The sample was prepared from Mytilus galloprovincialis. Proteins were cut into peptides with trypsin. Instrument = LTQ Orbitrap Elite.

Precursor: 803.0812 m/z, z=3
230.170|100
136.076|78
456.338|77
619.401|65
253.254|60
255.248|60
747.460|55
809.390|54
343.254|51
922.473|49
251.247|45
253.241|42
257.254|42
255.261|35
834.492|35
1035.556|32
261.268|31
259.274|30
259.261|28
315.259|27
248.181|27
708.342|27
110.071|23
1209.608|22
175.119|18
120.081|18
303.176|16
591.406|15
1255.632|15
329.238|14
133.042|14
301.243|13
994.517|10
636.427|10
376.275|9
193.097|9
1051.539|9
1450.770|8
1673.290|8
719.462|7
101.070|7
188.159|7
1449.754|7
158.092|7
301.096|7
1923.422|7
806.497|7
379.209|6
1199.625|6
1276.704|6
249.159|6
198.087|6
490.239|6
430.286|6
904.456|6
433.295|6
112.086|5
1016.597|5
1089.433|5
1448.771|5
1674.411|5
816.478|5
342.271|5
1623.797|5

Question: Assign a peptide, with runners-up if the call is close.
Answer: (tmt)-ILYQSC(cam)GTGYLLTSNQGFR, 99%

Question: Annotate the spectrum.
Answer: Imm-Q = 101.070, Imm-R-NH3 = 112.086, Imm-F = 120.081, Imm-C(cam) = 133.042, Imm-Y = 136.076, y1-NH3 = 158.092, y1 = 175.119, cleaved tag = 230.170, a1 = 315.259, b1 = 343.254, y3 = 379.209, b2 = 456.338, y4-NH3 = 490.239, a3 = 591.406, b3 = 619.401, y6 = 708.342, a4 = 719.462, b4 = 747.460, a5 = 806.497, y7 = 809.390, b5-H2O = 816.478, b5 = 834.492, y8-H2O = 904.456, y8 = 922.473, b6 = 994.517, y9 = 1035.556, b7 = 1051.539, b9 = 1209.608, y11 = 1255.632

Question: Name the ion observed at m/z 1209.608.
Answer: m/z 1209.608 is assigned as b9, that is, the first 9 residues (ILYQSCGTG), charge 1+.

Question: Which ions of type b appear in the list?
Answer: b1, b2, b3, b4, b5, b6, b7 and b9.

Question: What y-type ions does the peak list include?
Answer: y1, y3, y6, y7, y8, y9 and y11.

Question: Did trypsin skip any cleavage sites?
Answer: The peptide contains none.